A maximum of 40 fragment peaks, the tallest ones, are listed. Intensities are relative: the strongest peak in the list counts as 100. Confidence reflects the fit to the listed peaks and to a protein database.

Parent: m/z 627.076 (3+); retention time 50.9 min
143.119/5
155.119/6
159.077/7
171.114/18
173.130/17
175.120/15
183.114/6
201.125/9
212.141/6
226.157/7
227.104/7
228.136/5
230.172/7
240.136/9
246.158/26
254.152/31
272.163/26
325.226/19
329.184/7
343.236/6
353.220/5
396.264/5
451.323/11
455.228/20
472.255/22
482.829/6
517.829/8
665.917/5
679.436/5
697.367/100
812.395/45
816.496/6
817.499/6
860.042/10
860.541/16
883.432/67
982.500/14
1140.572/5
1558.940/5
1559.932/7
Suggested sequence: (tmtpro)-QK(tmtpro)VVHEVK(tmtpro)
Confidence: 0.90
Mods: a TMTpro tag on the N-terminus, a TMTpro tag on K2 and a TMTpro tag on K8 | Bonds covered: 4 of 7 | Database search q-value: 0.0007 | Observed mass: 1878.206 Da | Order not shown by the fragments: Q1-V3, E6-V7
Explained peaks:
  451.323 y1
  482.829 b3++
  679.436 y3
  816.496 y4

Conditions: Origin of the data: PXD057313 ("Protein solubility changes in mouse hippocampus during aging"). Organism of origin: Mus musculus. Sample conditions: run type: fraction series; material: hippocampus; fraction: 7. The protease here was trypsin. The peptide ions were fragmented by HCD; the mass spectrometer was Orbitrap Exploris 480.